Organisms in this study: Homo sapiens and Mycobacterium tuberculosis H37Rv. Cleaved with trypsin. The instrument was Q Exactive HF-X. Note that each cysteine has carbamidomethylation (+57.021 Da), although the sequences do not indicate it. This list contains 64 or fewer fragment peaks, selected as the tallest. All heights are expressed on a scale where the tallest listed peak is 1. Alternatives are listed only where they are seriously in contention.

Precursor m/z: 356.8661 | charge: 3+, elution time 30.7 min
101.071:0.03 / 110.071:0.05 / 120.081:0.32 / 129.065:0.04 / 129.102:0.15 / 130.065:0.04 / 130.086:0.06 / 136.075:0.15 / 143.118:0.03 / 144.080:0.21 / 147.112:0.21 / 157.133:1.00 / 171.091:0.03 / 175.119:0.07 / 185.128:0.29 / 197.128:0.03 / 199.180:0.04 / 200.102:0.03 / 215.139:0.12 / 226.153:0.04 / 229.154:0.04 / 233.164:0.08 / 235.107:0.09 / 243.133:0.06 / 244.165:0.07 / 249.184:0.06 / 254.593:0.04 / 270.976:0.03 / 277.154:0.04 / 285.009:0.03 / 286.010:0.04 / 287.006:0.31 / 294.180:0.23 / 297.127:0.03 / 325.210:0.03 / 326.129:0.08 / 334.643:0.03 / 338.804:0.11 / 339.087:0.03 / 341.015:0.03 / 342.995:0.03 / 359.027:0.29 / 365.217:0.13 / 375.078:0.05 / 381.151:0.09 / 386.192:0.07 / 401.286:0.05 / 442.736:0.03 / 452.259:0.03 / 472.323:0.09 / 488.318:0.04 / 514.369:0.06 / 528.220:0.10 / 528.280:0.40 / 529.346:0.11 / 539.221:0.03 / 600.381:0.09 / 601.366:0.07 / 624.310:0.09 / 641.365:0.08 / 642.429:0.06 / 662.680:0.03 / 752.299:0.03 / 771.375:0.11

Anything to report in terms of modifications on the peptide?
Yes (deamidation on N6).

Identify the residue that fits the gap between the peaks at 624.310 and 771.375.
The match is phenylalanine (F): gap 147.065, residue mass 147.068.

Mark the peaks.
y1 +K	147.112
y2 +P	244.165
y4 +HA	452.259
y6 +GN[Deamidated]	624.310
y7 +F	771.375
y7++	386.192
y8++ +L	442.736
b2 +IA	185.128
y1-H2O	129.102
y1-NH3	130.086
y2-H2O	226.153
a2	157.133
int(GN[Deamidated]HA)	381.151
H immonium	110.071
F immonium	120.081

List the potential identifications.
IALFGN[Deamidated]HAPK
Probability correct: 95%

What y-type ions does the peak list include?
y1, y2, y4, y6, y7 and y8.

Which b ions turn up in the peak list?
b2.